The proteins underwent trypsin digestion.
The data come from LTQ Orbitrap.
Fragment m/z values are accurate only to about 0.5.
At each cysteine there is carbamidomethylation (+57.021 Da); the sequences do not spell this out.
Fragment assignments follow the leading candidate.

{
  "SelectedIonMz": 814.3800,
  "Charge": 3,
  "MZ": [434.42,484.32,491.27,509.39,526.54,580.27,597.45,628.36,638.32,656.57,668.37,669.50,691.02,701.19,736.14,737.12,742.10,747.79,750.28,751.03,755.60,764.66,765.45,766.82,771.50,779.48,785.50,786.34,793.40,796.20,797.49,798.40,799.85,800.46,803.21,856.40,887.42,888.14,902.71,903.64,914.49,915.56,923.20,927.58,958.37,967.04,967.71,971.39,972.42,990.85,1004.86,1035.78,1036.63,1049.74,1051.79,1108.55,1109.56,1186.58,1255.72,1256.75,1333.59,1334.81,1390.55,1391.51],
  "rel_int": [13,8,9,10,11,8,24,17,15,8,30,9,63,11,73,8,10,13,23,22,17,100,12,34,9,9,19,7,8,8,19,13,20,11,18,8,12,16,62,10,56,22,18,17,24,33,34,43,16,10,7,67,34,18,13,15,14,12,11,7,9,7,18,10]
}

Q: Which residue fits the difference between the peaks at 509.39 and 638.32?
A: Gap: 128.93 | Match: glutamate (E) | Residue mass: 129.04

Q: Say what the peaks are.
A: b15 2+ = 764.66, y13 2+ = 736.14, y18 2+ = 1035.78, y18 3+ = 691.02, y16 2+ = 902.71, y8 = 914.49, b10 = 971.39, y21 3+ = 766.82, y17 2+ = 967.04, y6 = 668.37, y5 = 597.45, y8 isotope = 915.56, y7-H2O = 797.49, b8 or y22 3+ = 785.50, b14 = 1390.55, b18 2+ = 923.20, b15-H2O 2+ = 755.60, y11 2+ = 628.36, b10 isotope = 972.42, y10 = 1108.55, b7 = 638.32, y9 = 1051.79, y4 = 434.42, y7-H2O isotope = 798.40, b17 2+ = 887.42, b12 = 1186.58, y11 = 1255.72, y9 2+ = 526.54, b14 isotope = 1391.51, b6 = 509.39, b6-H2O or y13 3+ = 491.27, b13 = 1333.59, y6 isotope = 669.50, b9 = 856.40, y14 2+ = 793.40, y5-NH3 = 580.27, y11 isotope = 1256.75, b19 2+ = 1004.86

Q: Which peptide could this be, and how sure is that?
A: SGGGIHEFADSQFGHVFAYGTTR 99%

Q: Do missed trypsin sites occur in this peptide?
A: None were missed.

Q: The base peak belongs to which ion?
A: m/z 764.66 is assigned as b15 2+, that is, the first 15 residues (SGGGIHEFADSQFGH), charge 2+.